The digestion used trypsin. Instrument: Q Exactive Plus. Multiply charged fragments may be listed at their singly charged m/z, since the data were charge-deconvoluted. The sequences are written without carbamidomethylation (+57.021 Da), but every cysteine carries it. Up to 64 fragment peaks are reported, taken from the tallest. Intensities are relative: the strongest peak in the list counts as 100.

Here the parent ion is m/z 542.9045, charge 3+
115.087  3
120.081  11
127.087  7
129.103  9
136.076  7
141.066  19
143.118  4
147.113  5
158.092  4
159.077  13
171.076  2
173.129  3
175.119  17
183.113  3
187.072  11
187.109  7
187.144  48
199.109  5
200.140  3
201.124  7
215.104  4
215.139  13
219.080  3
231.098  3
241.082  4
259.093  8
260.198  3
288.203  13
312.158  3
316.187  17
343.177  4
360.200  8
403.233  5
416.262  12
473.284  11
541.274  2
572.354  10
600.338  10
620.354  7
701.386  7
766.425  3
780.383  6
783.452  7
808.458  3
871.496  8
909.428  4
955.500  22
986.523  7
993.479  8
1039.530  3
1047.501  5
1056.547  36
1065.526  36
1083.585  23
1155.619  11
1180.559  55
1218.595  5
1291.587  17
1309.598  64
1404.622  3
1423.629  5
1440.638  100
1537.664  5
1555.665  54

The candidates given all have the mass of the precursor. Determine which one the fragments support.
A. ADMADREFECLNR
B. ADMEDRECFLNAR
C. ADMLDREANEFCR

Chosen: B (ADMEDRECFLNAR). The b and y ion matches total 5 for A, 12 for B and 5 for C.

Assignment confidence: near certain
Peak identities: 175.119 -> y1; 360.200 -> y3; 473.284 -> y4; 620.354 -> y5; 780.383 -> y6; 909.428 -> y7; 1065.526 -> y8; 1180.559 -> y9; 1309.598 -> y10; 1440.638 -> y11; 1555.665 -> y12; 187.072 -> b2; 158.092 -> y1-NH3; 343.177 -> y3-NH3; 1291.587 -> y10-H2O; 1537.664 -> y12-H2O; 159.077 -> a2; 120.081 -> imm(F)